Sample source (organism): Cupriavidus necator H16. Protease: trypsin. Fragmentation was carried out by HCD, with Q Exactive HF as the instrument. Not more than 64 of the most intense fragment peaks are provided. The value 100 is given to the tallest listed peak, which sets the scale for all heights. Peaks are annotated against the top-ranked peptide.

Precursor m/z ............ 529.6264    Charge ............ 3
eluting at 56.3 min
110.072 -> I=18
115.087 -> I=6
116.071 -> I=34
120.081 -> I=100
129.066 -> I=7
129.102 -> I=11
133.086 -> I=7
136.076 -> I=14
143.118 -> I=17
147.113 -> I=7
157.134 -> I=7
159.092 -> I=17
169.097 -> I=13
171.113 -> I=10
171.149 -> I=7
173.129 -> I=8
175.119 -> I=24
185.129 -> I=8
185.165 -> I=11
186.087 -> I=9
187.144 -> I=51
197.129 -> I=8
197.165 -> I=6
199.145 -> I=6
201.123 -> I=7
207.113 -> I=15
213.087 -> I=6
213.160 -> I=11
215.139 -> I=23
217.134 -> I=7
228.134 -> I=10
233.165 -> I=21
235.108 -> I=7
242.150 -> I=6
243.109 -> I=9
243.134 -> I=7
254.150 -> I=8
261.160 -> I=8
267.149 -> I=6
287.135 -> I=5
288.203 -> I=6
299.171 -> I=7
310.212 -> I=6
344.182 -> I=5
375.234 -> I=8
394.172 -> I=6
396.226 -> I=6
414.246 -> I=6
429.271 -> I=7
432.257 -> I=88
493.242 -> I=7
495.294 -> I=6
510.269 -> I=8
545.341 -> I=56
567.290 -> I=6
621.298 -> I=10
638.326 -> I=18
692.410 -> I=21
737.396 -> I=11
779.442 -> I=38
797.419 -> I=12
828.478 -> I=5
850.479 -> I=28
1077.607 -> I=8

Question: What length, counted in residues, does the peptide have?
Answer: The peptide is 17 residues long.

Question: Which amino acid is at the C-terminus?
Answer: Arginine, written R.

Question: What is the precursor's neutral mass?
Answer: (m/z − 1.00728) × 3 = 1585.857 Da.

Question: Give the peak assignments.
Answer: 175.119 -> y1 | 375.234 -> y3 | 432.257 -> y4 | 545.341 -> y5 | 692.410 -> y6 | 779.442 -> y7 | 850.479 -> y8 | 1077.607 -> y11 | 129.066 -> b2 | 243.109 -> b3 | 510.269 -> b6 | 567.290 -> b7 | 638.326 -> b8 | 737.396 -> b9 | 414.246 -> y4-H2O | 394.172 -> b5-NH3 | 493.242 -> b6-NH3 | 621.298 -> b8-NH3 | 143.118 -> internal AV-CO | 169.097 -> internal PA | 171.113 -> internal AV | 173.129 -> internal TV-CO | 201.123 -> internal TV | 207.113 -> internal SF-CO | 228.134 -> internal AVG | 233.165 -> internal FI-CO | 235.108 -> internal SF | 242.150 -> internal AVA | 261.160 -> internal FI | 299.171 -> internal AVGA | 396.226 -> internal PAVGA | 495.294 -> internal PAVGAV | 120.081 -> Imm-F

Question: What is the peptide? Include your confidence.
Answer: AGNPAVGAVASFIGTVR
Conf.: confident

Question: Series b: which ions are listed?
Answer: b2, b3, b6, b7, b8 and b9.

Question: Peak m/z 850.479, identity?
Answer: The peak at m/z 850.479 comes from y8, that is, the last 8 residues (ASFIGTVR), charge 1+.